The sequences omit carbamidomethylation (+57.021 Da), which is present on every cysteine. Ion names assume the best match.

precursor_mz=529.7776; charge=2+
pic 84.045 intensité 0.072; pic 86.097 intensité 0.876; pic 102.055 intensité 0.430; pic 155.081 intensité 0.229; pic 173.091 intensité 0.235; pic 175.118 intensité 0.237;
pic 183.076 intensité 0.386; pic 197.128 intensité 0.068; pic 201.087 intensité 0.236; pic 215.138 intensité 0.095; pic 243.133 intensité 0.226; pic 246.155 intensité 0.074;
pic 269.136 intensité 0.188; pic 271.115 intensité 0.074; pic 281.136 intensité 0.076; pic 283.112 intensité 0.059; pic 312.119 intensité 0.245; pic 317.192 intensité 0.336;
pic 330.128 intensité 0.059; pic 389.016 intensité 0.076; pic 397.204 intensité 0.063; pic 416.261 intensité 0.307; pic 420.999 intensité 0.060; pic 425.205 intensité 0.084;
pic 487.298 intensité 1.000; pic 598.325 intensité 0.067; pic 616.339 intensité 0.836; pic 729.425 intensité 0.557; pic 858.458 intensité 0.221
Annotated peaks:
mz,ion
175.118,y1
246.155,y2
317.192,y3
416.261,y4
487.298,y5
616.339,y6
729.425,y7
858.458,y8
201.087,b2
330.128,b3
598.325,y6-H2O
183.076,b2-H2O
312.119,b3-H2O
425.205,b4-H2O
102.055,a1
173.091,a2
215.138,internal EL-CO
243.133,internal EL
84.045,imm(E-H2O)
86.097,imm(L/I)
Likeliest peptide: EAELEAVAAR - 99%
Modified residues: none
Monoisotopic mass: 1057.5404 Da
Backbone bonds with an ion: 8 of 9
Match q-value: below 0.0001
From protein: Uncharacterized protein (CHLRE_17g720450v5, A0A2K3CQA7)
Residues: 445-454
Order not shown by the fragments: E1-A2

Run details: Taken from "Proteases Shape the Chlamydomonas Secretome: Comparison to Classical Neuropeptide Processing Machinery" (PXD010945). organism=Chlamydomonas reinhardtii. The sample: material: soluble secretome of mating gametes; extract: SDS-PAGE gel slice, tryptic digest. Enzyme: trypsin. Instrument for these spectra: Orbitrap Fusion.